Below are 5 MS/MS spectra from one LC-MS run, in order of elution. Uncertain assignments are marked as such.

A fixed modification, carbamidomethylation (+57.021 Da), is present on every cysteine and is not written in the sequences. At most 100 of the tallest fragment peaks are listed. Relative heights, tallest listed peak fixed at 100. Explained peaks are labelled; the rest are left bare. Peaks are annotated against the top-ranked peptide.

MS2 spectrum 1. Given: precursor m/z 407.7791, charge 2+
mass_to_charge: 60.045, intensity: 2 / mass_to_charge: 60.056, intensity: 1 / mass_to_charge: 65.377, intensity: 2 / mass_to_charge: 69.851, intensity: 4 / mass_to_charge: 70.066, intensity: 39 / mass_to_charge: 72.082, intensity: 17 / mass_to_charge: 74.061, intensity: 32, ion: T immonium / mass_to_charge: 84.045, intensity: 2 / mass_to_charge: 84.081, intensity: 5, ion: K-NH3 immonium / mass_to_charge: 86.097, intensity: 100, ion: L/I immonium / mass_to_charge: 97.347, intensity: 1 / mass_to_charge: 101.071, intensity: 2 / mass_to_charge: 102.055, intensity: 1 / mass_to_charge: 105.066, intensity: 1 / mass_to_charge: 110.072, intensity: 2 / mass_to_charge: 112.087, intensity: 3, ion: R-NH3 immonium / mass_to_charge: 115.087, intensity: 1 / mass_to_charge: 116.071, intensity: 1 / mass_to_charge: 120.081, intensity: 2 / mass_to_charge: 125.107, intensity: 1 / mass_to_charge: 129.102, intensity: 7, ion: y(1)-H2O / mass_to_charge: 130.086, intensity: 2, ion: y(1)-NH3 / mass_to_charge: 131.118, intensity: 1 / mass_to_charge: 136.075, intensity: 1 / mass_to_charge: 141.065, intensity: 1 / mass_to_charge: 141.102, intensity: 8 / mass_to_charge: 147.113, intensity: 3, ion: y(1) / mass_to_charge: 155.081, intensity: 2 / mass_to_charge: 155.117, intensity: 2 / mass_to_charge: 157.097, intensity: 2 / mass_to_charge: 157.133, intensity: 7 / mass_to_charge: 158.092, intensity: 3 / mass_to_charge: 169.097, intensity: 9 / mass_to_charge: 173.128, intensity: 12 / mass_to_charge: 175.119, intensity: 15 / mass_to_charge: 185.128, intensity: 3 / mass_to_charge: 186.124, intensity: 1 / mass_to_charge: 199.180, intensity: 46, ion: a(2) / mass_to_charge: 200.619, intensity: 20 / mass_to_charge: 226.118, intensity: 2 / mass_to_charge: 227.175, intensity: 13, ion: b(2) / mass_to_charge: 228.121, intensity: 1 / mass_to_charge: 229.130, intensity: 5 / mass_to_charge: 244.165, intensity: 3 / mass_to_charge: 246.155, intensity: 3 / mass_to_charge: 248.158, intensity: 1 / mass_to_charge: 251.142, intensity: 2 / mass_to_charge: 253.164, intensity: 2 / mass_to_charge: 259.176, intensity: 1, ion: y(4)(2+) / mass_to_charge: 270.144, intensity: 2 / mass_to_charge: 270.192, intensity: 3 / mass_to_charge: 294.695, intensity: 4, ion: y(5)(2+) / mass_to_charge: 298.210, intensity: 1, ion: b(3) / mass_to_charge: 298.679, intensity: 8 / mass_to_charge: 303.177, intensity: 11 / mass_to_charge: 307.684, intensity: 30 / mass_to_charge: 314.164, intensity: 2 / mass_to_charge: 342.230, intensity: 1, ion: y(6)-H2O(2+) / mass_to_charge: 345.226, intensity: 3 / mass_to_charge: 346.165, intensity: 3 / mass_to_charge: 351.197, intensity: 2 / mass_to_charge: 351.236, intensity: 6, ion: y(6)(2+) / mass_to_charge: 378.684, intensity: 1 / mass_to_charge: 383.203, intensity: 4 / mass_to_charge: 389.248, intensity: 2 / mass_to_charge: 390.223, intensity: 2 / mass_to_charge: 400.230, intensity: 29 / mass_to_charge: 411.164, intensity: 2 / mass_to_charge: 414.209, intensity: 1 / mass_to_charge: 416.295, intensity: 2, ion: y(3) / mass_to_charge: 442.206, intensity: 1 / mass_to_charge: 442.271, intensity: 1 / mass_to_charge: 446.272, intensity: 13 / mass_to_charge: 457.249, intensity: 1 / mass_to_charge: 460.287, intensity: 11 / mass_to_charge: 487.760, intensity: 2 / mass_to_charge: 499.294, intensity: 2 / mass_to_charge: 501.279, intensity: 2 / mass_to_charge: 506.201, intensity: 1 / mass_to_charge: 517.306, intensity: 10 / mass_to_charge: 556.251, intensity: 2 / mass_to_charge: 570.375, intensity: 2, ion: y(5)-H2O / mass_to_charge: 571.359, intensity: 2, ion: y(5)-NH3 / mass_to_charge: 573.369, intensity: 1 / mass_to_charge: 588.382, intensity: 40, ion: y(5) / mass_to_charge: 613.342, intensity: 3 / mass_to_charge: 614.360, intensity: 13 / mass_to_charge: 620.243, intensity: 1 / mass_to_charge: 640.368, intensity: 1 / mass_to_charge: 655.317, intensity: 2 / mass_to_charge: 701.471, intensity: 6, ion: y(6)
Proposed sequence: LLATLRK
Confidence: 30%
Competing matches: LLKANKK [10%]
More than one sequence is compatible with the scan.
Observed mass: 813.544 Da
Further peaks fit a co-eluting peptide: LSPATVAR (2+), giving y(1) 175.119, y(2) 246.155, y(3) 345.226, y(4) 446.272, y(5) 517.306, y(6) 614.360, b(7) 640.368

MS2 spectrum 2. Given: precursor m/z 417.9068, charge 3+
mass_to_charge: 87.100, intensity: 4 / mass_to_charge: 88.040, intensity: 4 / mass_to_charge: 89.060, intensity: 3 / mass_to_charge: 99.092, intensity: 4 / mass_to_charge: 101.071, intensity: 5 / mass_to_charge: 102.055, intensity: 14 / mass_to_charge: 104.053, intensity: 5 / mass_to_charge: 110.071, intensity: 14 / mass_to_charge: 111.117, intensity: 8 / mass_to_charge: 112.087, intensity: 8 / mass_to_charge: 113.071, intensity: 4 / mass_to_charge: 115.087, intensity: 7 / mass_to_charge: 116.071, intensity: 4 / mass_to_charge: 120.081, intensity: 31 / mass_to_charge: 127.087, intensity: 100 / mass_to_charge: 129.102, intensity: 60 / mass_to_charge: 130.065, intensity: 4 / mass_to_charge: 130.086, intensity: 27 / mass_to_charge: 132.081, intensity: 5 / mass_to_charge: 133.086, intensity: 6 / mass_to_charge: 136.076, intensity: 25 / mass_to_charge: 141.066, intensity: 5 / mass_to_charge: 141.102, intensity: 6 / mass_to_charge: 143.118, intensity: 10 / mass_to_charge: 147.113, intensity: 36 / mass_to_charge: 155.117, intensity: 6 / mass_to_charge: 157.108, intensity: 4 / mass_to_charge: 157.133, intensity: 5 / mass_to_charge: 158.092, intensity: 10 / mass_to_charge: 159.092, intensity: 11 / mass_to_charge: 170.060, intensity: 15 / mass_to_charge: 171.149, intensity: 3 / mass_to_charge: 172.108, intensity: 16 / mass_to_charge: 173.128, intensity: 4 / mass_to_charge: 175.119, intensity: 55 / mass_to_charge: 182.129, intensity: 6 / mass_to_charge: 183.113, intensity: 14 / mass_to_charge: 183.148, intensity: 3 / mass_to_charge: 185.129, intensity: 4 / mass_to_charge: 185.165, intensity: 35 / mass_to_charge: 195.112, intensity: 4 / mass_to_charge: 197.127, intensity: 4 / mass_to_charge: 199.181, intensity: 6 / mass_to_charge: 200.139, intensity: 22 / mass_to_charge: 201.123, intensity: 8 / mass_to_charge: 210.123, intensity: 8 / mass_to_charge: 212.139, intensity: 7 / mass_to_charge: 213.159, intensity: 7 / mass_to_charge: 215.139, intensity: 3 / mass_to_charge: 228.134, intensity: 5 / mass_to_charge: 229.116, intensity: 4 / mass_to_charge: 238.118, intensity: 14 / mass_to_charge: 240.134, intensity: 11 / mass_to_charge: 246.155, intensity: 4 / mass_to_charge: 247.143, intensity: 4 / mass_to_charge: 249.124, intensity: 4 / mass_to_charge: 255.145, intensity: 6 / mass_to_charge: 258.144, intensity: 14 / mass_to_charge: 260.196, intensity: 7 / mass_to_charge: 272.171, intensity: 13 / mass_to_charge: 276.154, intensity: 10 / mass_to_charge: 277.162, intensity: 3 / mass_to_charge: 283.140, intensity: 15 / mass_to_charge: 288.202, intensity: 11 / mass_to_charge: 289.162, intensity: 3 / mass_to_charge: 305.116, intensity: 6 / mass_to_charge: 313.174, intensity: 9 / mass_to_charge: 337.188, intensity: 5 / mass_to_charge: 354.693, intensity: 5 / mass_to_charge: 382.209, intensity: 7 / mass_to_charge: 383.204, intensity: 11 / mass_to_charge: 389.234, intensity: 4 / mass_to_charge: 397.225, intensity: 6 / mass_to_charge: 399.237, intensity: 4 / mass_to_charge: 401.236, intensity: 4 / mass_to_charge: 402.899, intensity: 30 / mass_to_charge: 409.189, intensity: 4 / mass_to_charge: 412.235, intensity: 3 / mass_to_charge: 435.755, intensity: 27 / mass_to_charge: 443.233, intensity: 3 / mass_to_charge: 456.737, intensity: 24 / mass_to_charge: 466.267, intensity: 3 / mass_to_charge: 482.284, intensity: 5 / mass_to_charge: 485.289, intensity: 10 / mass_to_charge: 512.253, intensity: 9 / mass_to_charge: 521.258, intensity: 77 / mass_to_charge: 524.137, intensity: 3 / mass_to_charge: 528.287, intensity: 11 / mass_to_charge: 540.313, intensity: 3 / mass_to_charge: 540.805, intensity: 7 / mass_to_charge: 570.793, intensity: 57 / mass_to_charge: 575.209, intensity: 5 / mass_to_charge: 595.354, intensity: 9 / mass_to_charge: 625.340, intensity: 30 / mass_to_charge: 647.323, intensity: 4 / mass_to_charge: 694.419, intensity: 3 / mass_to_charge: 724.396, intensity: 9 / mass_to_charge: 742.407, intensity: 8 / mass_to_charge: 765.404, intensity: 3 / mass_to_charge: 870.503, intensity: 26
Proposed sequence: not identified
Observed mass: 1250.699 Da

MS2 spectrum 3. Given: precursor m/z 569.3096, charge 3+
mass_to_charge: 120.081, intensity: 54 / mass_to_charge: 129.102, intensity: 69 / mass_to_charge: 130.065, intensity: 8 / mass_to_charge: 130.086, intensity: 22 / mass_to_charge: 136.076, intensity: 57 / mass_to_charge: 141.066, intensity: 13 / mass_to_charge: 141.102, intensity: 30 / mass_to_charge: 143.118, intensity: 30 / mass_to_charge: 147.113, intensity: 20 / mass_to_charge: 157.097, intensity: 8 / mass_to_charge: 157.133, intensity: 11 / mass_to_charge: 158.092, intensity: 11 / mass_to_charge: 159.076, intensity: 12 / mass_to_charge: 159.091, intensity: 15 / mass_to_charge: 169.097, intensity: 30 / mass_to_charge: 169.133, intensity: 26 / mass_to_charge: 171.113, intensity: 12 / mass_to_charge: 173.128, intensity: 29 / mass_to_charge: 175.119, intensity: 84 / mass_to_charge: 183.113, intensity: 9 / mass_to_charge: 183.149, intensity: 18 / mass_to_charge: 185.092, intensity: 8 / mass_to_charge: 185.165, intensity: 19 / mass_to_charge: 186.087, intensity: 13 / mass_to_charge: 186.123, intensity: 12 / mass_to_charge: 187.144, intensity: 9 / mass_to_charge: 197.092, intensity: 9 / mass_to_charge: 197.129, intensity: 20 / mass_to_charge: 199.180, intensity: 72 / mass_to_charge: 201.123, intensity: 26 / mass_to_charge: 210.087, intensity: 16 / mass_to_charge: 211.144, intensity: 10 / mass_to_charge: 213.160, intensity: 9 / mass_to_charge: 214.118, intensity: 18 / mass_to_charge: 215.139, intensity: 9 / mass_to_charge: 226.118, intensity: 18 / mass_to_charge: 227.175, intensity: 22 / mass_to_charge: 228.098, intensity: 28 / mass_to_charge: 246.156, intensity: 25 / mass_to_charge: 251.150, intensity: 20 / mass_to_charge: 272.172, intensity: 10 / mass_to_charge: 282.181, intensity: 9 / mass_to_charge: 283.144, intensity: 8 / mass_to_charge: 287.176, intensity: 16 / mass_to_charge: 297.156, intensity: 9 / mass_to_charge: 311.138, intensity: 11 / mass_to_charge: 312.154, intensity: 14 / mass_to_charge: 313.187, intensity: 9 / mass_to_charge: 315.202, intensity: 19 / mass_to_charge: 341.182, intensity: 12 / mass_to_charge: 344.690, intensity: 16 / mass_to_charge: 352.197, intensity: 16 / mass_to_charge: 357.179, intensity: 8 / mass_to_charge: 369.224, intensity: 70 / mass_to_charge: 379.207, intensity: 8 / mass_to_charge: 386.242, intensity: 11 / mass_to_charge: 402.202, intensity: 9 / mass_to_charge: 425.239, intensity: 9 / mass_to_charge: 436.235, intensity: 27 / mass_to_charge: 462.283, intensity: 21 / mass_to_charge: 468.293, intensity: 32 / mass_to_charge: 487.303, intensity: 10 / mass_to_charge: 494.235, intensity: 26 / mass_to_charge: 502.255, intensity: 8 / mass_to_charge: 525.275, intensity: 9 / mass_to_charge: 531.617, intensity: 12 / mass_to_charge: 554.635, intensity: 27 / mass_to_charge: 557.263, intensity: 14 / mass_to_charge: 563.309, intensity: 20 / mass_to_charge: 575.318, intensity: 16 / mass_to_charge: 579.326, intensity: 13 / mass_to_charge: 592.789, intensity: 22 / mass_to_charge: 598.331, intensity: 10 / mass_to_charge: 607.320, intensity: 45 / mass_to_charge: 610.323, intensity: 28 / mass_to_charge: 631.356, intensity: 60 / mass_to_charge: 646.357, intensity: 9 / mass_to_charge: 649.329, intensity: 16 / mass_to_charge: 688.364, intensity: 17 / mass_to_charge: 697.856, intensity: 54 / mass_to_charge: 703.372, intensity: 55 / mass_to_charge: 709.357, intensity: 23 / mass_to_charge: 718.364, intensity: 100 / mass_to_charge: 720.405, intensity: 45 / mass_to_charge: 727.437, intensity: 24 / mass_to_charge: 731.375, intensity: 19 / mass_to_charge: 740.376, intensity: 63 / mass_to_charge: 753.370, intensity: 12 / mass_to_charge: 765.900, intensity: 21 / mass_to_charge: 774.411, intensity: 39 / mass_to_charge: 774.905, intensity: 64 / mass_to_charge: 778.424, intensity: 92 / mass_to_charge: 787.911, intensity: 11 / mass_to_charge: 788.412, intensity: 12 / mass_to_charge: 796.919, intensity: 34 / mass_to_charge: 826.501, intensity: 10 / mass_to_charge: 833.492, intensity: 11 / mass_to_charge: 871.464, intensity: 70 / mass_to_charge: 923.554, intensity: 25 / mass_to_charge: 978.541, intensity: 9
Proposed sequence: unidentified
Observed mass: 1704.907 Da

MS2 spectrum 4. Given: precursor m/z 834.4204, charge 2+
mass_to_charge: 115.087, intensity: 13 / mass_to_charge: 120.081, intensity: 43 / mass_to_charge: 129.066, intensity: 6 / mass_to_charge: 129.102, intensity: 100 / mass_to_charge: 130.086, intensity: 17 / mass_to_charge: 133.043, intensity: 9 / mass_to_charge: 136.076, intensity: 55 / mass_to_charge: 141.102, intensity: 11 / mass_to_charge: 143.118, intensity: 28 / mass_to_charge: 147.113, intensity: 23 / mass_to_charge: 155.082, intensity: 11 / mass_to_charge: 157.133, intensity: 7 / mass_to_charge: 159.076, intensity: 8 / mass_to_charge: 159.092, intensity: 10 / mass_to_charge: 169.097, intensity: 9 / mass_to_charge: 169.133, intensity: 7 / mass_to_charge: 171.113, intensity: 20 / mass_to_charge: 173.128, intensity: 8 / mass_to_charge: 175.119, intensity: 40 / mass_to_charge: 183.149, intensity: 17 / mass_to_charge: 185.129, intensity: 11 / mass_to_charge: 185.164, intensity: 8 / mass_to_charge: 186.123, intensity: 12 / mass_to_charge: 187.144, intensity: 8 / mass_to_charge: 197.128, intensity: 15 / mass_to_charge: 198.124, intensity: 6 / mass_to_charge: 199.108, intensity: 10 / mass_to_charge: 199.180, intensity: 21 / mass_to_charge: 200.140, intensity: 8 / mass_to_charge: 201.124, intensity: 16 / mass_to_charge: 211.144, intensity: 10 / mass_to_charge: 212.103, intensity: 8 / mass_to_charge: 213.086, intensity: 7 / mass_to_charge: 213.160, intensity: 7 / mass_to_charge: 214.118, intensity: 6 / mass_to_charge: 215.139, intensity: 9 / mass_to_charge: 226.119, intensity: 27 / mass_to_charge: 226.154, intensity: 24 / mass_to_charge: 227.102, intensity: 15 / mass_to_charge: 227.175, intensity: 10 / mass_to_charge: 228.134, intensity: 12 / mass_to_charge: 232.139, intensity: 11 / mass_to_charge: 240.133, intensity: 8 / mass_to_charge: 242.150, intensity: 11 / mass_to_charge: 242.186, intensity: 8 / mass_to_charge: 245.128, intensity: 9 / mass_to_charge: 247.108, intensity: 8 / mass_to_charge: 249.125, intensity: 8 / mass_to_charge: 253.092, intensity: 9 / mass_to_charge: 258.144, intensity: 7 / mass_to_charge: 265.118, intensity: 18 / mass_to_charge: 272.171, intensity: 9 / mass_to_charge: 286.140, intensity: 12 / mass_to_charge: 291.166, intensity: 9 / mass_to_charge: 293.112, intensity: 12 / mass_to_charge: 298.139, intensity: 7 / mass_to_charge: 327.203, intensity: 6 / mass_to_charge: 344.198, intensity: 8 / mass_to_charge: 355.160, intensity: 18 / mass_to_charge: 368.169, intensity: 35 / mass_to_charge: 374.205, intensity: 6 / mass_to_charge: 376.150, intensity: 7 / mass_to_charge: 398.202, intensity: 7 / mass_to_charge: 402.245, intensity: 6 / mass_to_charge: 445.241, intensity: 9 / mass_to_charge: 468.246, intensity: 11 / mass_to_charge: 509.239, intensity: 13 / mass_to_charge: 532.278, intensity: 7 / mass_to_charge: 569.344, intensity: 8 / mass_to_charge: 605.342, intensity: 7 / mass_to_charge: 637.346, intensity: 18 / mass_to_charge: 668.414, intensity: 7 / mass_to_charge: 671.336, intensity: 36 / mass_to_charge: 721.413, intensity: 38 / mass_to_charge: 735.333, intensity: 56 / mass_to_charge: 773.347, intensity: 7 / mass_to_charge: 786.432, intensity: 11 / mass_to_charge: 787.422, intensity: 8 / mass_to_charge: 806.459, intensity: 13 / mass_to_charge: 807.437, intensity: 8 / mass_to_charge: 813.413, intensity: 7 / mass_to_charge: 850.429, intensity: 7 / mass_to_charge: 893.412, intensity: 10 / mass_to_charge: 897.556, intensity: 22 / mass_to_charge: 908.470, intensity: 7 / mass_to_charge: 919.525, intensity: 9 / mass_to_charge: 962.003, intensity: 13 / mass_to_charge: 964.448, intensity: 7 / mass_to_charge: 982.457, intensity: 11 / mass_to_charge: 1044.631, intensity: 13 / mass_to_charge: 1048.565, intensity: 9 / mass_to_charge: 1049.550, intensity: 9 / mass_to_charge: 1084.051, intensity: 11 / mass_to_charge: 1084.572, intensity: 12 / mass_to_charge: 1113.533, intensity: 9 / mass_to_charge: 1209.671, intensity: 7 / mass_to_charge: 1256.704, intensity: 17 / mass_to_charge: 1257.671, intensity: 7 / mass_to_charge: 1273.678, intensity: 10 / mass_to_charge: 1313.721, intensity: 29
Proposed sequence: none found
Observed mass: 1666.826 Da

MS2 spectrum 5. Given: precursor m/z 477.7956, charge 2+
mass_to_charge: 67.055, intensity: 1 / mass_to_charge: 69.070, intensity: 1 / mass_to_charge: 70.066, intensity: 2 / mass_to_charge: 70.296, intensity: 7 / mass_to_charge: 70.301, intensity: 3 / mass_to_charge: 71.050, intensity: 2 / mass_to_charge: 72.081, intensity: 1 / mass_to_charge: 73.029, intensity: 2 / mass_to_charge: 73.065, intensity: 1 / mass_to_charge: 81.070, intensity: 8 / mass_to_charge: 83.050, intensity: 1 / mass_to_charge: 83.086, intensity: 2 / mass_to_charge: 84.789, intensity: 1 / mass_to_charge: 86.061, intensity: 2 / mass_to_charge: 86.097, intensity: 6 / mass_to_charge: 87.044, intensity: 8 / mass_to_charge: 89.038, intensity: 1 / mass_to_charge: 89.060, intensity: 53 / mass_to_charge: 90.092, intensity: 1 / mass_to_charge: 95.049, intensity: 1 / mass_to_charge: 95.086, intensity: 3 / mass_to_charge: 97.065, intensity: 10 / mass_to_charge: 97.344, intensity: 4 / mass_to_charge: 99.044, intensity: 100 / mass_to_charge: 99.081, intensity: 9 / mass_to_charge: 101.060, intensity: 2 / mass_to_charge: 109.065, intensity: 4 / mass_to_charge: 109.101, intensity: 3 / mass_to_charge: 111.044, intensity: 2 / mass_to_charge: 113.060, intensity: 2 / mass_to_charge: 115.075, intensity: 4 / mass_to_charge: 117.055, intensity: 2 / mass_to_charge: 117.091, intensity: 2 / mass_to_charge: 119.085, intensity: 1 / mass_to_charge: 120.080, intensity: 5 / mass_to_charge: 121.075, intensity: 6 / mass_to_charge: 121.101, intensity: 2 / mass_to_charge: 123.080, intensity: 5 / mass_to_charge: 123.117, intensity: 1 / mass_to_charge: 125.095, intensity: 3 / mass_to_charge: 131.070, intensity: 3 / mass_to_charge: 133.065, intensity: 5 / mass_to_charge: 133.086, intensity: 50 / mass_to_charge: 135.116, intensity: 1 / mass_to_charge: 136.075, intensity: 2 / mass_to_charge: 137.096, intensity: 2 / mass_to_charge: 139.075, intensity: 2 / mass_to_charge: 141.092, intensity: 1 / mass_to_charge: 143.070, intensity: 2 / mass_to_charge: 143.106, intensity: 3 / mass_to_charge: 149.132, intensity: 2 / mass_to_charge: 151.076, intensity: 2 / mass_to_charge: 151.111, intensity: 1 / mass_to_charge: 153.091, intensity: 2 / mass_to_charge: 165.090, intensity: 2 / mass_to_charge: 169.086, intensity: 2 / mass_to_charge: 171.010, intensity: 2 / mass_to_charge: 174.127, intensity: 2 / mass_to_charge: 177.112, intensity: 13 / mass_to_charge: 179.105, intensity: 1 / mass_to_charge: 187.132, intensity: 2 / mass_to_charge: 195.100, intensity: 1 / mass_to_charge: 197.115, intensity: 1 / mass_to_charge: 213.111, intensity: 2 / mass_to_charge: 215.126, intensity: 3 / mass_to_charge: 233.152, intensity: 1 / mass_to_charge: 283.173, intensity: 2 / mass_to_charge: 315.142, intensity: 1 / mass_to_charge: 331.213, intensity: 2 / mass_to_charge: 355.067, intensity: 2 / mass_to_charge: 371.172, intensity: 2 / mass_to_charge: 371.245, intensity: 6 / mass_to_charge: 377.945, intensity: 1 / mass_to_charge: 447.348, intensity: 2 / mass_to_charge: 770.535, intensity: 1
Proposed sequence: not identified
Observed mass: 953.577 Da

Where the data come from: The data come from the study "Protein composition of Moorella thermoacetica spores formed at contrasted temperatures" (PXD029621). Sample source (organism): Moorella thermoacetica ATCC 39073. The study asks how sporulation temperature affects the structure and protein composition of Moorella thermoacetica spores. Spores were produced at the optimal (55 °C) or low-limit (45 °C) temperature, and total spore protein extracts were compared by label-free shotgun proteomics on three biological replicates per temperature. Sample details: strain: ATCC 39073; material: spores; treatment: sporulation at 55 °C; medium: meat liver agar; extract: total spore protein extract. The proteins underwent trypsin digestion. Run on Exactive Plus, fragmented with HCD.